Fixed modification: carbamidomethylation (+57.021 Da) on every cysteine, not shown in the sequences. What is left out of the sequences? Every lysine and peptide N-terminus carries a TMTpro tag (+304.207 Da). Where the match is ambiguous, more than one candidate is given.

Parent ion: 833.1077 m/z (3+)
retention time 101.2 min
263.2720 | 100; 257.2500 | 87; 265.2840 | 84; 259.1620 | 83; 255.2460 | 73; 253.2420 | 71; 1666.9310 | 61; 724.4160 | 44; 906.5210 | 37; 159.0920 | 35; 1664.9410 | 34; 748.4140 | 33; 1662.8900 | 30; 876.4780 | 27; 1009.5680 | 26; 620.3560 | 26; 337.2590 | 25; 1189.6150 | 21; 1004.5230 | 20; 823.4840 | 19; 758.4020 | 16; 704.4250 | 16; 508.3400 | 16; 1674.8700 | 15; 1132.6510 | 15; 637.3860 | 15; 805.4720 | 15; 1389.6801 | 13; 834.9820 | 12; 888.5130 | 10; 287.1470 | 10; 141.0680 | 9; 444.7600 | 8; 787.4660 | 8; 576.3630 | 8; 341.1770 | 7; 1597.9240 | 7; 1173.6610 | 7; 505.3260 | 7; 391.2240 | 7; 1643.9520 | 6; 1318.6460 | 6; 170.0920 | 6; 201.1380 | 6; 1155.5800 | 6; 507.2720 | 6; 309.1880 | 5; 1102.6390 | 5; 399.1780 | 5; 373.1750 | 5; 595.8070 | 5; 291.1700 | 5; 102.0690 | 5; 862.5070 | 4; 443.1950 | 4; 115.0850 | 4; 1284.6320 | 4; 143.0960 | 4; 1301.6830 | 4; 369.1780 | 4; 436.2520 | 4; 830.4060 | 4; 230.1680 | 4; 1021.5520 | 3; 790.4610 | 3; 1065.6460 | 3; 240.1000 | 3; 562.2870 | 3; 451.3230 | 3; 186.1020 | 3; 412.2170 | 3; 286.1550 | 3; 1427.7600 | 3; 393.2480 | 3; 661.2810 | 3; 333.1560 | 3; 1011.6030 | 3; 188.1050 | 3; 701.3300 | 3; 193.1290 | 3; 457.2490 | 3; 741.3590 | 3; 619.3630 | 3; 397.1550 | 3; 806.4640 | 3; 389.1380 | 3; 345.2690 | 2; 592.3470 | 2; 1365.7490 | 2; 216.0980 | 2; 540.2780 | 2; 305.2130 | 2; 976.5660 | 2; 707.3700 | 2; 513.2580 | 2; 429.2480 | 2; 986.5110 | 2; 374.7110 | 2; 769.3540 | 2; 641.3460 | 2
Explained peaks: 451.3230 = y1, 508.3400 = y2, 637.3860 = y3, 724.4160 = y4, 823.4840 = y5, 1009.5680 = y6, 1365.7490 = y10, 507.2720 = b2, 620.3560 = b3, 748.4140 = b4, 876.4780 = b5, 1004.5230 = b6, 1189.6150 = b8, 1318.6460 = b9, 1389.6801 = b10, 1674.8700 = b12, 619.3630 = y3-H2O, 805.4720 = y5-H2O, 806.4640 = y5-NH3, 986.5110 = b6-H2O, 159.0920 = W immonium, 305.2130 = tag ion
Assignment: DSIQQQQGEAVWVSEGK (0.99)
Error: -3.7 ppm
Matched intensity: 26%
Bonds covered: 15 of 16
Order not fixed by the main ion series: D1-S2

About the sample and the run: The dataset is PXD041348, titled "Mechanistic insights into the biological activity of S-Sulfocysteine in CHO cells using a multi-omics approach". Species: Cricetulus griseus. Sample details: run type: fraction series; strain: CHO-K1 GS; material: cells; extract: tryptic peptides, high pH reversed-phase fraction; fraction: fraction 2. The sample was digested using trypsin. Data were collected on timsTOF Pro.